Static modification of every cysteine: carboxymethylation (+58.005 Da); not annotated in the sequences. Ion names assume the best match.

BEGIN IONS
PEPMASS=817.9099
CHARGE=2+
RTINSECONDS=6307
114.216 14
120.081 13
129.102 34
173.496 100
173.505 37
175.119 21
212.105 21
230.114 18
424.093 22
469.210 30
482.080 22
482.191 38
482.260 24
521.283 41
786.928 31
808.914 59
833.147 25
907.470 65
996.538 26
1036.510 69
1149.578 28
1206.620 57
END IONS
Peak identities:
  120.081 imm F
  175.119 y1
  212.105 b2-H2O
  230.114 b2
  469.210 b5-NH3
  521.283 y4
  808.914 parent-H2O++
  907.470 y8
  1036.510 y9
  1149.578 y10
  1206.620 y11
Proposed peptides:
1. QTQAGLESAIDAFQR [near certain]
Chemical formula: C69H111N21O25
Cleavages seen: 7 of 14
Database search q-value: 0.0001
Organism: Homo sapiens
Observed mass: 1633.805 Da

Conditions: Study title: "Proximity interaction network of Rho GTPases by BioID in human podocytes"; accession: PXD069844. Sample origin: Homo sapiens. Experimental condition: material: immortalized podocytes, streptavidin pulldown; treatment: BioID bait Cdc42; genotype: wild type. The digesting enzyme was trypsin. Spectrometer: Orbitrap Fusion.